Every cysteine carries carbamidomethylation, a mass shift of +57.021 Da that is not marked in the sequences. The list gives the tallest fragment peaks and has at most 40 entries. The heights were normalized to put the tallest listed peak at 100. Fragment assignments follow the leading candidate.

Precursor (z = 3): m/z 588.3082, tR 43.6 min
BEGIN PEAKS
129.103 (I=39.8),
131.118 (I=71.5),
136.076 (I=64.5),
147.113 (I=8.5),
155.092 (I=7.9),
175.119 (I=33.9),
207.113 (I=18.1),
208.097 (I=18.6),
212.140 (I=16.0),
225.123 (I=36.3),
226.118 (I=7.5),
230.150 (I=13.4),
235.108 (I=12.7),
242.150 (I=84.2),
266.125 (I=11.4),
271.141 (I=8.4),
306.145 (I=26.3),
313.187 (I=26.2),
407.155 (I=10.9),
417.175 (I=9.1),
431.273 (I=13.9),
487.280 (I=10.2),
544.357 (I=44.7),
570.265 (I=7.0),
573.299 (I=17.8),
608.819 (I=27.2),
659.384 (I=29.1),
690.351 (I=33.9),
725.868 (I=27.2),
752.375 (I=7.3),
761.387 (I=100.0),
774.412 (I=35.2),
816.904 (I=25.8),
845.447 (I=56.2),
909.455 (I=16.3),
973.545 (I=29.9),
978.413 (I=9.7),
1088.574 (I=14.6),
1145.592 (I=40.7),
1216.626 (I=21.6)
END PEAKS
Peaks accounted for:
175.119  y1+ +R
431.273  y3+ +QK
544.357  y4+ +I
659.384  y5+ +D
774.412  y6+ +D
845.447  y7+ +A
973.545  y8+ +K
487.280  y8++
1088.574  y9+ +D
1145.592  y10+ +G
573.299  y10++
1216.626  y11+ +A
608.819  y11++
690.351  y12++ +Y
725.868  y13++ +A
761.387  y14++ +A
242.150  b2+ +LQ
313.187  b3+ +A
752.375  y14-H2O++
816.904  y15-NH3++
225.123  b2-NH3+
207.113  internal-AY-CO
235.108  internal-AY
271.141  internal-QAA
306.145  internal-AAY
407.155  internal-YAGD
136.076  imm Y
Match: LQAAYAGDKADDIQKR, 99%
Formula: C75H123N23O26 | Monoisotopic mass: 1761.9010 Da | Precursor error: +1.0 ppm | Cleavages seen: 13 of 15 | From protein: Spectrin beta chain, non-erythrocytic 1 (Sptbn1, Q62261) | Protein positions: 1870-1885 | Taxon: Mus musculus | Stretches of unproven order: L1-Q2, Q14-K15

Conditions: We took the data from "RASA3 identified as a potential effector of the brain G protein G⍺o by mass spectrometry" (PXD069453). Sample source (organism): Mus musculus. Conditions of this sample: material: whole brain lysate immunoprecipitate; treatment: anti-Gαo IP, GDP; dose: 100 µM nucleotide; extract: gel plug in-gel tryptic digest. Digest: trypsin. Instrument = Q Exactive Plus; fragmentation = HCD.